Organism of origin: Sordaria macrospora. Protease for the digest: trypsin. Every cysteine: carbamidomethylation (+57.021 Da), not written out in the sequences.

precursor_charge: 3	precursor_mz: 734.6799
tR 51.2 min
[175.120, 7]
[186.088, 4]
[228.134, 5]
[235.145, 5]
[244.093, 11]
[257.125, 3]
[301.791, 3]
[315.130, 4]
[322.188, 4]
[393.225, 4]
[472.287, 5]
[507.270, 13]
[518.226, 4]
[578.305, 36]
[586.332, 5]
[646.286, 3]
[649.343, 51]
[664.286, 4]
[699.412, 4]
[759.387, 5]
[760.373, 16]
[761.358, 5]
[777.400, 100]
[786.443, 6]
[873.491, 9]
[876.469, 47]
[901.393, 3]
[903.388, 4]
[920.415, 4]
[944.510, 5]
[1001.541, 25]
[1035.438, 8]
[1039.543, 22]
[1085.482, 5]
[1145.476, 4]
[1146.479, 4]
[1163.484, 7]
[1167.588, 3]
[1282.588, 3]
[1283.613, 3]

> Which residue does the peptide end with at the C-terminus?
Arginine [R].

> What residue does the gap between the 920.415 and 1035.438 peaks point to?
Here the gap is 115.023, a match for aspartate (D) with its residue mass of 115.027.

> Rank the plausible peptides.
1. EDKYQNAADQYVQAANAFR (confidence 0.99)

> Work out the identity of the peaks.
  175.120 y1
  186.088 internal-NA
  228.134 internal-VQ
  244.093 internal-DQ
  257.125 internal-NAA
  315.130 internal-ADQ
  322.188 y2
  393.225 y3
  507.270 y4
  518.226 b9(2+)
  578.305 y5
  646.286 b5-H2O
  649.343 y6
  664.286 b5
  760.373 y7-NH3
  761.358 y14-NH3(2+)
  777.400 y7
  876.469 y8
  903.388 b8-NH3
  920.415 b8
  1035.438 b9
  1039.543 y9
  1145.476 b10-H2O
  1146.479 b10-NH3
  1163.484 b10
  1167.588 y10

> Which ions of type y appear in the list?
y1, y2, y3, y4, y5, y6, y7, y8, y9 and y10.

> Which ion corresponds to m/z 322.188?
mz=322.188; ion=y2; description=the last 2 residues (FR), charge 1+

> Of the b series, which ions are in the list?
b5, b8, b9 and b10.